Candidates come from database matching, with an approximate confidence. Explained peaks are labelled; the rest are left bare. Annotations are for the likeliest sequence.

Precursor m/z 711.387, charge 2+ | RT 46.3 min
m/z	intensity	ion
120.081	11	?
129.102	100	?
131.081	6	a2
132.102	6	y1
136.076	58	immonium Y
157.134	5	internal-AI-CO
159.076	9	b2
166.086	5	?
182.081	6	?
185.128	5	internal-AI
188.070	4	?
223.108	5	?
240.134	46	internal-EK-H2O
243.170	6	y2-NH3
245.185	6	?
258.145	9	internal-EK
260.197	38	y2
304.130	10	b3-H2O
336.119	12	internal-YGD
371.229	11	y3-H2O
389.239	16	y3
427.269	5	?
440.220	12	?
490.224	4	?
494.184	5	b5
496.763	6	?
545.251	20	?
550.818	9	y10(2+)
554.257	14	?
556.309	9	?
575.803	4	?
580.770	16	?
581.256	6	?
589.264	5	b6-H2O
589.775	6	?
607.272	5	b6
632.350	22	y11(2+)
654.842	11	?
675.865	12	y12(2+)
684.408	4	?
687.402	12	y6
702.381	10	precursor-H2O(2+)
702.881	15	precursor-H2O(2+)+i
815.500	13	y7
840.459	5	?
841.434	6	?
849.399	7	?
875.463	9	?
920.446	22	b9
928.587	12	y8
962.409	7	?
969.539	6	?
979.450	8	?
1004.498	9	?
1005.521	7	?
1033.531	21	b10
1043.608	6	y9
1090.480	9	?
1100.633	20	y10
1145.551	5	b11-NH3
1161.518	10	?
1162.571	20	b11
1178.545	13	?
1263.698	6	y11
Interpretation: ASYGDLKNAIEKL - confident, 99%
Modifications: none
Monoisotopic mass: 1420.7562 Da
Intensity explained: 56%
Bond coverage: 11 of 12
Protein: Serine/arginine-rich splicing factor 5 (SRSF5, Q13243)
Location: 152-164
Measured neutral mass: 1420.759 Da
Order not shown by the fragments: N8-A9

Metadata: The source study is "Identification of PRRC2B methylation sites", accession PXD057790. This one is from Homo sapiens. Recorded for this sample: strain: HEK 293T; extract: chymotrypsin digest. Proteins were subjected to digestion with chymotrypsin. Spectra from Q Exactive, fragmentation method HCD.